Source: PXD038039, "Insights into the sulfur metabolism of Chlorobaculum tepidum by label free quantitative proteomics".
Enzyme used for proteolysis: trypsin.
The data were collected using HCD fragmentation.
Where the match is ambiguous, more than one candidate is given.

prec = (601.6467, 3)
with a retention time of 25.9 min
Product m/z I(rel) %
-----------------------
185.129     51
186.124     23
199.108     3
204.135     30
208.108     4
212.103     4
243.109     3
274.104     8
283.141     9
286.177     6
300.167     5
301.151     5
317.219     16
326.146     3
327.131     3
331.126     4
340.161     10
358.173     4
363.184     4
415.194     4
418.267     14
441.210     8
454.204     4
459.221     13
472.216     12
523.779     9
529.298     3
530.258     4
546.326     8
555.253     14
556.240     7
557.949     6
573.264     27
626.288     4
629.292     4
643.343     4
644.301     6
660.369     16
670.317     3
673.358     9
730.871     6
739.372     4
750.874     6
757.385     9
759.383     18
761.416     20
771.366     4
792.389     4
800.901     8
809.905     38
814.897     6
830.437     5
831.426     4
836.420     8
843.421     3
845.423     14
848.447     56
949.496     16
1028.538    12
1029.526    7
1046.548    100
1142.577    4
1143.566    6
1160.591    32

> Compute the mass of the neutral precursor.
1801.918 Da = 3 × (m/z − 1.00728).

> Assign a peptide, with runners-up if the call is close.
LATGDGKNPTSTNQTLGK
Assignment confidence: very high, 99%

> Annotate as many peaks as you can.
b2 185.13
y2-H2O 186.12
internal-PT 199.11
y2 204.14
internal-NP 212.10
internal-NQ 243.11
internal-TGD 274.10
b3 286.18
internal-GKN 300.17
internal-DGK 301.15
y3 317.22
internal-TGDG 331.13
internal-GDGK 358.17
internal-DGKN 415.19
y4 418.27
y10^2 523.78
y5-NH3 529.30
y5 546.33
internal-PTSTNQ 629.29
b7 643.34
y6 660.37
y13^2 673.36
y14^2 730.87
b8-H2O 739.37
y15-NH3^2 750.87
b8 757.39
y15^2 759.38
y7 761.42
y16-H2O^2 800.90
y16^2 809.91
y8-H2O 830.44
y8-NH3 831.43
b9-H2O 836.42
y17^2 845.42
y8 848.45
y9 949.50
y10-H2O 1028.54
y10-NH3 1029.53
y10 1046.55
y11-H2O 1142.58
b12 1143.57
y11 1160.59

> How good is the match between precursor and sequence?
+0.7 ppm, based on a calculated m/z of 601.6463.

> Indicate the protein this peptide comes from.
Porin domain-containing protein (CT0893, Q8KE01), residues 98 to 115.